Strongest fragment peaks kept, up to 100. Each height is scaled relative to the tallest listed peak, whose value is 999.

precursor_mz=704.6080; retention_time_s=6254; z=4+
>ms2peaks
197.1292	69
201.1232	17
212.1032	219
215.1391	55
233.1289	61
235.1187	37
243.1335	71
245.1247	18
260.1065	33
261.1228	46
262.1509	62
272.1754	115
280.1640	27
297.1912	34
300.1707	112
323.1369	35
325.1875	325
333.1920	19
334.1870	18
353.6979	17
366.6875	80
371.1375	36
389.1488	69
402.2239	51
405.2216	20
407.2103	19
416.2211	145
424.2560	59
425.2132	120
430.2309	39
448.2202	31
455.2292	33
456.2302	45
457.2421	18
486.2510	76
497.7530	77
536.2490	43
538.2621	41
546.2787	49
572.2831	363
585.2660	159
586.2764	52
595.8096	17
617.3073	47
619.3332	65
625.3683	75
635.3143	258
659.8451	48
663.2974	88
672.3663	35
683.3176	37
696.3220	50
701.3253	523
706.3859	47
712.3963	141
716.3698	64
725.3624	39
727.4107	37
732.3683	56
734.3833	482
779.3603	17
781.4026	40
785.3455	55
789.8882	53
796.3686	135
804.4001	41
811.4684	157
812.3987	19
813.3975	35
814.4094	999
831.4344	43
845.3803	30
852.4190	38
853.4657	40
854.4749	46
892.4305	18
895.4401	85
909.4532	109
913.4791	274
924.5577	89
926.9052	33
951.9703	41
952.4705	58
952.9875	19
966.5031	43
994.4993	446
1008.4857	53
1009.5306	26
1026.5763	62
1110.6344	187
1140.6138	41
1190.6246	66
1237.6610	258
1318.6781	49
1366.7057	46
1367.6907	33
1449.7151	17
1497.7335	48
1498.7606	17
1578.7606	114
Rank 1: VPHATEVPYPVQMEPNLVIEFYSR
Confidence in the match: 0.99
Matched intensity: 73%
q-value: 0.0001
Stretches of unproven order: V1-P2, T5-E6, S23-R24
Annotation: 814.4094 (y6); 701.3253 (y5); 734.3833 (b7); 994.4993 (b9); 572.2831 (y4); 325.1875 (int. PVQ); 913.4791 (y7); 635.3143 (b6); 1237.6610 (y10); 212.1032 (int. PN); 585.2660 (int. PVQME); 416.2211 (b8++); 425.2132 (y3); 1578.7606 (b14); 895.4401 (b16++); 497.7530 (b9++); 243.1335 (int. IE); 197.1292 (b2); 389.1488 (int. QME); 1190.6246 (b11); 619.3332 (y10++); 716.3698 (b7-H2O); 262.1509 (y2); 233.1289 (int. PY-CO); 424.2560 (int. PNLV); 952.4705 (b17++ 13C); 215.1391 (int. IE-CO); 789.8882 (b14++); 546.2787 (b10++); 1318.6781 (b12); 659.8451 (b12++); 1497.7335 (y12); 706.3859 (a7); 617.3073 (b6-H2O); 261.1228 (int. PY); 1366.7057 (y11); 456.2302 (int. PVQM); 831.4344 (b8); 966.5031 (a9); 536.2490 (int. PHATE); 1140.6138 (y9); 951.9703 (b17++); 804.4001 (y13-H2O++); 725.3624 (b13++); 235.1187 (int. PH); 683.3176 (y5-H2O); 371.1375 (int. QME-H2O); 813.3975 (y13++); 260.1065 (int. QM); 1009.5306 (y8-NH3); 405.2216 (b4); 457.2421 (y7++); 245.1247 (y2-NH3); 334.1870 (b3); 595.8096 (b11++); 1449.7151 (b13)

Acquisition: The sample comes from Methylocystis hydrogenophila. Experimental condition: strain: SC2; material: cells. The sample was digested using trypsin. Data acquired on Q Exactive.